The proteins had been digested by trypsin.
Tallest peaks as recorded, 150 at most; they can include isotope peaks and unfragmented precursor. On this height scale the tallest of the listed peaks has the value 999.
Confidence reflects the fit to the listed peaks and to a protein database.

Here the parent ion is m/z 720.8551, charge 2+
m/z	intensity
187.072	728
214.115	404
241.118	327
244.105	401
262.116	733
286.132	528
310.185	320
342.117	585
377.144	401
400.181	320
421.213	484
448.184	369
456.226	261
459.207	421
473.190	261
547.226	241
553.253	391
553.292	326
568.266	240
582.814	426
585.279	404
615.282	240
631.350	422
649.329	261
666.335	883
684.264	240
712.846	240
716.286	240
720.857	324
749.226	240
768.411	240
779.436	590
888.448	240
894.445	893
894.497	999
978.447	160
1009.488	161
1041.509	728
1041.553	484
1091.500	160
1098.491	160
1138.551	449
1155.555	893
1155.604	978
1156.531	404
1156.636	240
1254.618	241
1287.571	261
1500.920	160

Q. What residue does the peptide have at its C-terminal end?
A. It is lysine (K).

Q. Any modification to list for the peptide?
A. None.

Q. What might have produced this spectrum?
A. DAVNFDIINEYK - 99%

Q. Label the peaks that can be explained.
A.
| m/z | ion |
|---|---|
| 553.25 | y4 |
| 666.34 | y5 |
| 779.44 | y6 |
| 894.45 | y7 |
| 1041.51 | y8 |
| 1155.56 | y9 |
| 1254.62 | y10 |
| 187.07 | b2 |
| 286.13 | b3 |
| 400.18 | b4 |
| 888.45 | b8 |
| 421.21 | y3-H2O |
| 1138.55 | y9-NH3 |
| 377.14 | int NFD |

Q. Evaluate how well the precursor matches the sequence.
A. Calculated m/z 720.8539 implies an error of +1.7 ppm.

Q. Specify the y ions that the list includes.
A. y4, y5, y6, y7, y8, y9 and y10.